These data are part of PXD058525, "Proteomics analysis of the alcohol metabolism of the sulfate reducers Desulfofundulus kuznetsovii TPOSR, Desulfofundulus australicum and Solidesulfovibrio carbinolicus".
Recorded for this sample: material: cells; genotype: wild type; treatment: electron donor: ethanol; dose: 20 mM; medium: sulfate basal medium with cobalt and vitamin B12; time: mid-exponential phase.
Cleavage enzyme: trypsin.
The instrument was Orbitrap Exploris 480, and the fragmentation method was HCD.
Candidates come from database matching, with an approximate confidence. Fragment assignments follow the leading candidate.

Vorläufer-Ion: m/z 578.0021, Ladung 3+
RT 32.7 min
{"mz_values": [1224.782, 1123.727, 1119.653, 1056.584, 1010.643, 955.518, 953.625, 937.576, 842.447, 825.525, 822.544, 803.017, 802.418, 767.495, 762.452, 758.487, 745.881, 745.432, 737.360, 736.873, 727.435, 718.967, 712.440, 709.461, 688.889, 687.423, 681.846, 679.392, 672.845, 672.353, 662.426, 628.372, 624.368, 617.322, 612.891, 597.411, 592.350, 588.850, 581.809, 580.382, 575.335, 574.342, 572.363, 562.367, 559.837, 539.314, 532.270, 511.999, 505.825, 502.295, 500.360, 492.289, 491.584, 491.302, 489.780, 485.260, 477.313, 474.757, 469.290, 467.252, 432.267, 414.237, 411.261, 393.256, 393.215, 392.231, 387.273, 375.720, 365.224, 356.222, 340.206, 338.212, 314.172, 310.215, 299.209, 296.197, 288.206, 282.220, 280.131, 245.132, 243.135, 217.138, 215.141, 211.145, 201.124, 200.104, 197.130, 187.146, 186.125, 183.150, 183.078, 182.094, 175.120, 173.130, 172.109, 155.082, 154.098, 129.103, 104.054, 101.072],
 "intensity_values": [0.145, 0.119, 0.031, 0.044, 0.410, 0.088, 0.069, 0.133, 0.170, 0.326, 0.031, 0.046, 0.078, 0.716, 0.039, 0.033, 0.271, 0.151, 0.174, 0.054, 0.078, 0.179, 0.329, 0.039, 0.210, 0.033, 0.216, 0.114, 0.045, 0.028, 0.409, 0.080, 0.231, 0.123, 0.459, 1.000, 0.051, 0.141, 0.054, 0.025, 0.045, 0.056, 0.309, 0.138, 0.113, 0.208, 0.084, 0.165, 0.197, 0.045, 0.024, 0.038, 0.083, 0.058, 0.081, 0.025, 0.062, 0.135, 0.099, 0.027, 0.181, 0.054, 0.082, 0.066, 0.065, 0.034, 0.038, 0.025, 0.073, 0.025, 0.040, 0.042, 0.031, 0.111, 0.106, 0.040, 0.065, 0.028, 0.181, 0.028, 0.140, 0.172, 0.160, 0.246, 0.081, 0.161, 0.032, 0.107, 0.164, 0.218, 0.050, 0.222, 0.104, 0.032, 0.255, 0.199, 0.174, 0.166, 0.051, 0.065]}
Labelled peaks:
| m/z | ion |
|---|---|
| 175.120 | y1 |
| 340.206 | y6++ |
| 375.720 | y7++ |
| 432.267 | y8++ |
| 489.780 | y9++ |
| 539.314 | y10++ |
| 588.850 | y11++ |
| 624.368 | y12++ |
| 688.889 | y13++ |
| 745.432 | y14++ |
| 243.135 | b2 |
| 356.222 | b3 |
| 485.260 | b4 |
| 338.212 | b3-H2O |
| 467.252 | b4-H2O |
| 215.141 | a2 |
Possible peptides:
1) ELLEAVVDLAPGPRPR (confidence 0.90)
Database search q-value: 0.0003
Protein match: Peptide chain release factor 3 (prfC, A0A4P6HGU9)
Location: 272-287
Precursor neutral mass: 1730.984 Da
Likely also present: QAPLVTIGKLDPIIVR [z=3] - b2 200.104, y3 387.273, y4 500.360, y5 597.411, y6 712.440, y7 825.525, y8 953.625, y9 1010.643, y10 1123.727, y11 1224.782